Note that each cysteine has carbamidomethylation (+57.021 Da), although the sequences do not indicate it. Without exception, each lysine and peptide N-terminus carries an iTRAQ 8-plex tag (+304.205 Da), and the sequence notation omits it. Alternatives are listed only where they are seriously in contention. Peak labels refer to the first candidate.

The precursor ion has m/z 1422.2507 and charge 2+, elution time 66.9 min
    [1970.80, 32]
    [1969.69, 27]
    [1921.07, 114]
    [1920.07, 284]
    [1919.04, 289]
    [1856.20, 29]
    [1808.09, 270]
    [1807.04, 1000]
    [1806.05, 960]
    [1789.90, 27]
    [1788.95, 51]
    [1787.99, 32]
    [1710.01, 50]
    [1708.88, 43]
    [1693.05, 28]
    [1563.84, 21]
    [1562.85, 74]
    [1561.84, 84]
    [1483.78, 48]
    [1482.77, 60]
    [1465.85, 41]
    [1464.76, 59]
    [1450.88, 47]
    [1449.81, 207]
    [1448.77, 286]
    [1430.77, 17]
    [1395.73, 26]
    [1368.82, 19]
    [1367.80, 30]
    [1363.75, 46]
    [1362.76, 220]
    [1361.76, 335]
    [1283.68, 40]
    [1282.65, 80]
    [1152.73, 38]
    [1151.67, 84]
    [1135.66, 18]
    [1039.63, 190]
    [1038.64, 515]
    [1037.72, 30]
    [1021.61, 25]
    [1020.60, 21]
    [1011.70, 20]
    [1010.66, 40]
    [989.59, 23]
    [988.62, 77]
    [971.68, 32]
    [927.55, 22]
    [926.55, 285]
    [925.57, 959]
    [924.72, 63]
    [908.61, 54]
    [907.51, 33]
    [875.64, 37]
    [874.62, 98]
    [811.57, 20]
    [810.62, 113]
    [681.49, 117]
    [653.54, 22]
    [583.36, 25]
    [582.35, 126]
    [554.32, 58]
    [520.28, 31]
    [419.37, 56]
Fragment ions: y4 = 520.28; y7 +PQE = 874.62; y8 +N = 988.62; y9 +Y = 1151.67; y11 +PI = 1361.76; y12 +S = 1448.77; y13 +L = 1561.84; y14 +F = 1708.88; y15 +P = 1806.05; y16 +I = 1919.04; b1 +N = 419.37; b2 +Y = 582.35; b3 +V = 681.49; b4 +E = 810.62; b5 +D = 925.57; b6 +I = 1038.64; b7 +P = 1135.66; b8 +F = 1282.65; b9 +L = 1395.73; b10 +S = 1482.77; b12 +PI = 1693.05; b13 +Y = 1856.20; y8-NH3 = 971.68; y12-H2O = 1430.77; y15-H2O = 1787.99; y15-NH3 = 1788.95; b5-H2O = 907.51; b5-NH3 = 908.61; b6-H2O = 1020.60; b6-NH3 = 1021.61; b10-H2O = 1464.76; a2 = 554.32; a3 = 653.54; a6 = 1010.66; a9 = 1367.80; b2+i = 583.36; b4+i = 811.57; y7+i = 875.64; b5+i = 926.55; y8+i = 989.59; b6+i = 1039.63; y9+i = 1152.73; b8+i = 1283.68; y11+i = 1362.76; y12+i = 1449.81; b10+i = 1483.78; y14+i = 1710.01; y15-NH3+i = 1789.90; y15+i = 1807.04; y16+i = 1920.07
Putative peptide: NYVEDIPFLSPIYNPQEVFVR (prob. 99%)
Modified residues: only the fixed ones | Formula: C127[13C]7H199N30[15N]O37 | Mass error: +0.7 ppm | Explained intensity: 90% | Backbone bonds with an ion: 14 of 20

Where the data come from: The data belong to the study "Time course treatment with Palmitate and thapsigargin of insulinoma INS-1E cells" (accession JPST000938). Sample origin: Rattus rattus. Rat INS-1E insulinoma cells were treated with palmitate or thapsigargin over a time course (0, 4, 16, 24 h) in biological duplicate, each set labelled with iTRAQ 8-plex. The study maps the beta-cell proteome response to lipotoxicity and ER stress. Experimental condition: material: INS-1E insulinoma cells; strain: INS-1E. Proteins were cut into peptides with trypsin. Instrument and fragmentation method: LTQ Orbitrap Velos, CID. Low-resolution MS/MS; allow 0.5 m/z on fragment masses.